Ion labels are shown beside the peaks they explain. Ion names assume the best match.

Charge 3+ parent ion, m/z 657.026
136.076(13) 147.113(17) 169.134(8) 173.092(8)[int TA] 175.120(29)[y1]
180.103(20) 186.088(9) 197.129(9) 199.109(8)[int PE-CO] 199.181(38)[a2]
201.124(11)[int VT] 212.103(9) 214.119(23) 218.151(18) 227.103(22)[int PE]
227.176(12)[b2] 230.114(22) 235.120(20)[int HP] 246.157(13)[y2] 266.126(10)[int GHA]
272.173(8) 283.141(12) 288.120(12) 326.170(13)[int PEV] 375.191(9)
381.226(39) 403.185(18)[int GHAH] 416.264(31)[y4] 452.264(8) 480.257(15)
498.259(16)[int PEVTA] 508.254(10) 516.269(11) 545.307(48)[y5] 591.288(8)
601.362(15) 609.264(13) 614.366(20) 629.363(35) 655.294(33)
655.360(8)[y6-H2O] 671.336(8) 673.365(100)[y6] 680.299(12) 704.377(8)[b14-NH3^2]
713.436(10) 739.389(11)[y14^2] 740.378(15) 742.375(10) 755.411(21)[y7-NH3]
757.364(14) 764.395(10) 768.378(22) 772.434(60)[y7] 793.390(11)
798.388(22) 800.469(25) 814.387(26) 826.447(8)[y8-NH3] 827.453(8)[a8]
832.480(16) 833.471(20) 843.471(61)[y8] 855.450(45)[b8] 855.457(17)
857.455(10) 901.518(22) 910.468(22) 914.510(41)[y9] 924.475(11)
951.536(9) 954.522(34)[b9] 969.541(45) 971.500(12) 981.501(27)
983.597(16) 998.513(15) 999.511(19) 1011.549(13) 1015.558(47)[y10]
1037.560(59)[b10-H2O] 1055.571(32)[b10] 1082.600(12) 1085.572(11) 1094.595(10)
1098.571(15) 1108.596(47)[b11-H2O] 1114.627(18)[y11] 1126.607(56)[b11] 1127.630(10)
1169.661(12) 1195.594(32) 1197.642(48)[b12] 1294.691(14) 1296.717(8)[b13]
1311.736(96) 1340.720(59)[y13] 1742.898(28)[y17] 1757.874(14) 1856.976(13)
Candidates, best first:
1. ILGHAHPEVTAAVQEAVAR 99%
Modifications: none | Monoisotopic mass: 1968.0541 Da | Matched intensity: 50% | Bonds covered: 13 of 18 | Protein: Glutamate-1-semialdehyde 2,1-aminomutase (hemL2, A0ABY3Z3R8) | Location: 69-87 | Specificity: one end was not made by the enzyme

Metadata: Species sampled: Streptomyces rimosus subsp. rimosus. Experimental condition: material: cells. Peptides were produced with trypsin as the protease. Data were collected on Q Exactive HF. Processing: isotope clusters collapsed and converted to charge 1; other peaks left as measured.